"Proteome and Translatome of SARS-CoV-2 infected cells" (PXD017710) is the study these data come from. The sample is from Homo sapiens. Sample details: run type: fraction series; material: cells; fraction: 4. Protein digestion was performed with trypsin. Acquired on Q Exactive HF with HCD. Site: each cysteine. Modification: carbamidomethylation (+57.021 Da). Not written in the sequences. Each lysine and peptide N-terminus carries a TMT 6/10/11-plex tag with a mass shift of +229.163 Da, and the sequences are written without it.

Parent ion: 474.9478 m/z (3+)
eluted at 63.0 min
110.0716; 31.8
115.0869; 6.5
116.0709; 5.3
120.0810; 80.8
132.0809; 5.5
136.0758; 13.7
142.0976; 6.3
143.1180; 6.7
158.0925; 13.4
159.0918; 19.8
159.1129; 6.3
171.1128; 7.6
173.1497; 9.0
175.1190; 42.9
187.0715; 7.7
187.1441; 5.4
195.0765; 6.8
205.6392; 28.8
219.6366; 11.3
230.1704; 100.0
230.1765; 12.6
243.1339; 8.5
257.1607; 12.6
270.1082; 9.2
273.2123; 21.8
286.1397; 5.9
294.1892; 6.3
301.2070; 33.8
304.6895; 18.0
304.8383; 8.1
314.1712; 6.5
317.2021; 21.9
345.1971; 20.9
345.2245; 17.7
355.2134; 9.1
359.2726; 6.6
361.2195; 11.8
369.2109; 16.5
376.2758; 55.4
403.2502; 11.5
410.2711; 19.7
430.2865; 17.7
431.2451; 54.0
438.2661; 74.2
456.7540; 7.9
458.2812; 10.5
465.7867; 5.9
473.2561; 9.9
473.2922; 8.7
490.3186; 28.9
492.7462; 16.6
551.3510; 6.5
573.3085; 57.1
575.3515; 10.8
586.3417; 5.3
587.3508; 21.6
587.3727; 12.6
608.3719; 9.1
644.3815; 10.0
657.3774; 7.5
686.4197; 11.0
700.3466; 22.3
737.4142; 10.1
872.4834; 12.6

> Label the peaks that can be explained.
immonium H = 110.0716, y1-NH3+ = 158.0925, y1+ = 175.1190, b2++ = 219.6366, intact tag = 230.1704, y2-NH3+ = 257.1607, a1+ = 273.2123, internal GEV = 286.1397, b1+ = 301.2070, b4++ = 304.6895, internal LEA = 314.1712, y3+ = 345.2245, b5++ = 369.2109, a2+ = 410.2711, b2+ = 438.2661, b3+ = 551.3510, y5+ = 587.3508, b4+ = 608.3719, y6+ = 686.4197, b5+ = 737.4142, y8+ = 872.4834

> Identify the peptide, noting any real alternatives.
AHLGEVLEAVR
Est. probability: 99%

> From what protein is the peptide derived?
Triple functional domain protein (TRIO, O75962), residues 2894 to 2904.

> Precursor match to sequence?
Using the theoretical m/z of 474.9471, one obtains an error of +1.6 ppm.